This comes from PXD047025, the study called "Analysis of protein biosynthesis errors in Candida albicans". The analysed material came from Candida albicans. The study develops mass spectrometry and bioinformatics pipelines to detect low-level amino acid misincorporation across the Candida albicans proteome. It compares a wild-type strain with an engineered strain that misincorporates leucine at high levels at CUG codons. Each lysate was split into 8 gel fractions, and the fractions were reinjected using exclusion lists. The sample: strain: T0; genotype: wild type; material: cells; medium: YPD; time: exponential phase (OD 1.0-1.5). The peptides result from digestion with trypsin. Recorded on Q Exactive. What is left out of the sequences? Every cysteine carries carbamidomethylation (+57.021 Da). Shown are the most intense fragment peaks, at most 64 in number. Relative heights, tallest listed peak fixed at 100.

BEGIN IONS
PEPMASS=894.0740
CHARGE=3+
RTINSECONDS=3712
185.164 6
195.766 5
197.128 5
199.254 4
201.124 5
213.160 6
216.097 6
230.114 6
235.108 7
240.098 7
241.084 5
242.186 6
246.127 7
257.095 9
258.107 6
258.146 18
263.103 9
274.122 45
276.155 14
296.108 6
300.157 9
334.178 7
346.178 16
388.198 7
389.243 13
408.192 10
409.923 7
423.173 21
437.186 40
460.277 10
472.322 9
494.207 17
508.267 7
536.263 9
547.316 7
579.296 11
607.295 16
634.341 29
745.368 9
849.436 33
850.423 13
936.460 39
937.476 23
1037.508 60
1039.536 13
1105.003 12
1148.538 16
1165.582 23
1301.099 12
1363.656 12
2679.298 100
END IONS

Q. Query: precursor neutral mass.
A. The value is 2679.200 Da, the product of (m/z − 1.00728) and 3.

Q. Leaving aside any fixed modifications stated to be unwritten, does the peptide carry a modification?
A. Yes. Mods: oxidation on M12.

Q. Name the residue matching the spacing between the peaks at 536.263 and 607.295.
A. That is a gap of 71.032, so it matches alanine (A) (residue mass 71.037).

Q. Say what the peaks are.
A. 276.155: y2 +EK; 389.243: y3 +I; 460.277: y4 +A; 547.316: y5 +S; 634.341: y6 +S; 849.436: y8 +SQ; 936.460: y9 +S; 1037.508: y10 +T; 1165.582: y11 +Q; 274.122: b2 +LC; 437.186: b3 +Y; 536.263: b4 +V; 607.295: b5 +A; 258.146: y2-H2O; 745.368: y7-NH3; 1148.538: y11-NH3; 246.127: a2; 579.296: a5; 216.097: SQ internal; 230.114: QT internal; 235.108: DF-CO internal; 240.098: EQ-H2O internal; 258.107: EQ internal; 263.103: DF internal; 300.157: ALD internal; 334.178: YVA internal; 423.173: CYV internal; 494.207: CYVA internal

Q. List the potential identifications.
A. LCYVALDFEQEM[+15.9949]QTSSQSSAIEK [near certain, 99%]

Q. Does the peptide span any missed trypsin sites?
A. No site was missed.

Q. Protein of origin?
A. Actin (ACT1, P14235), residues 217 to 239; it is shared, with other genes numbering 2.

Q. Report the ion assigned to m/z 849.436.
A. That's y8 at m/z 849.436, in other words the last 8 residues (SQSSAIEK), charge 1+.

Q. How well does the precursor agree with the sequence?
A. Referenced to the computed m/z of 894.0754, the error is -1.6 ppm.